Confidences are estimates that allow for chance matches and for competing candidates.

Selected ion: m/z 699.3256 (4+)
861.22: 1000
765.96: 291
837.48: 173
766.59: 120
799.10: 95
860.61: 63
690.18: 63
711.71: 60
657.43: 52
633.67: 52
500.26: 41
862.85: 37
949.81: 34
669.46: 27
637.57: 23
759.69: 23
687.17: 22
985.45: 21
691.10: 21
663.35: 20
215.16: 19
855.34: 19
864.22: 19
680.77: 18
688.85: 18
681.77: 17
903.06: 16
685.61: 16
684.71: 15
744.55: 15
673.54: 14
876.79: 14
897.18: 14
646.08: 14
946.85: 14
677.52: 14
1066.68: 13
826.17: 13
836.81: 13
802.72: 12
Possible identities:
1) DVADVYYAPEEANHMVNHYTGIASK (confidence 0.90)
Calculated mass: 2793.2704 Da | Bond coverage: 7 of 24 | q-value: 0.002 | Order not shown by the fragments: D1-V2, P9-K25
Fragment ions:
861.22: 1000 = y23+++
765.96: 291 = y20+++
837.48: 173 = y22+++
766.59: 120 = none
799.10: 95 = y21+++
860.61: 63 = none
690.18: 63 = none
711.71: 60 = y19+++
657.43: 52 = none
633.67: 52 = y17+++
500.26: 41 = b5
862.85: 37 = none
949.81: 34 = y17++
669.46: 27 = none
637.57: 23 = none
759.69: 23 = none
687.17: 22 = none
985.45: 21 = y18++
691.10: 21 = none
663.35: 20 = b6
215.16: 19 = none
855.34: 19 = none
864.22: 19 = none
680.77: 18 = none
688.85: 18 = none
681.77: 17 = none
903.06: 16 = none
685.61: 16 = none
684.71: 15 = none
744.55: 15 = none
673.54: 14 = none
876.79: 14 = none
897.18: 14 = none
646.08: 14 = none
946.85: 14 = none
677.52: 14 = none
1066.68: 13 = none
826.17: 13 = none
836.81: 13 = none
802.72: 12 = none

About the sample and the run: The study's record names Bathymodiolus thermophilus and Bathymodiolus azoricus. Sample conditions: material: gill tissue. Digestion of the proteins employed trypsin. Fragment tolerance: 0.5 m/z.